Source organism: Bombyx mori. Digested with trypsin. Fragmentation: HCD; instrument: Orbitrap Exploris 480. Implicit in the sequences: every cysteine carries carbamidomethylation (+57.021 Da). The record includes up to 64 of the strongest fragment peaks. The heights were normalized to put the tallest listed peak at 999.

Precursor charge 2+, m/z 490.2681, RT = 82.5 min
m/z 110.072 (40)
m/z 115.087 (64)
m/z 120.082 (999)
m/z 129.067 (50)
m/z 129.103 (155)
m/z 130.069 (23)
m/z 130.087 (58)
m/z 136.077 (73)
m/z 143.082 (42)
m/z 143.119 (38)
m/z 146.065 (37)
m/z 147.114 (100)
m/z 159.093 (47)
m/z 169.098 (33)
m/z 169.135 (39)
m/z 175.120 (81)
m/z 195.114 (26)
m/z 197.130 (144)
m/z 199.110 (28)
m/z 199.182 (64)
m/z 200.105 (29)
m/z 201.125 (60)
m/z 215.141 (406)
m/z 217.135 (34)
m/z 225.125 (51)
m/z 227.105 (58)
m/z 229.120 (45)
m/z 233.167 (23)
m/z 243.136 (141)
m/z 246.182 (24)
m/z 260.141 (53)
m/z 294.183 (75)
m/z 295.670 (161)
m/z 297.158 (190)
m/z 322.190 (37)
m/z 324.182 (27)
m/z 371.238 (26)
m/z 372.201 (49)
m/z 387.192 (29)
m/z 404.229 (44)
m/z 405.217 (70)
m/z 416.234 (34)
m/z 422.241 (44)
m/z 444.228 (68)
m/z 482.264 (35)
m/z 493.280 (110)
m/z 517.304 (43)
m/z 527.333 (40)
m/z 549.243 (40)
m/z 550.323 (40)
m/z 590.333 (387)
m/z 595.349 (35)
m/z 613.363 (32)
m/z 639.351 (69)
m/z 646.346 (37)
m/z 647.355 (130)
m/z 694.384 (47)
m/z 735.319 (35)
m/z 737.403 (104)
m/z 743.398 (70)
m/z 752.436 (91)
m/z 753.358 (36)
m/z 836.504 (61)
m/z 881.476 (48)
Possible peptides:
* ELFPAQFK (99%)
Mods: none; Chemical formula: C48H70N10O12; Precursor error: +4.3 ppm; Protein: Microvitellogenin-like (A0A8R2DPG3); Species: Bombyx mori; Neutral mass: 978.522 Da; Order not shown by the fragments: E1-L2
Ions assigned: y1 (147.114), y2 (294.183), y3 (422.241), y4 (493.280), y5 (590.333), y5^2 (295.670), y6 (737.403), b2 (243.136), y1-H2O (129.103), y1-NH3 (130.087), y3-H2O (404.229), y3-NH3 (405.217), b2-H2O (225.125), a2 (215.141), int. PA (169.098), int. AQ (200.105), int. PAQ (297.158), int. FPAQ (444.228), imm. F (120.082)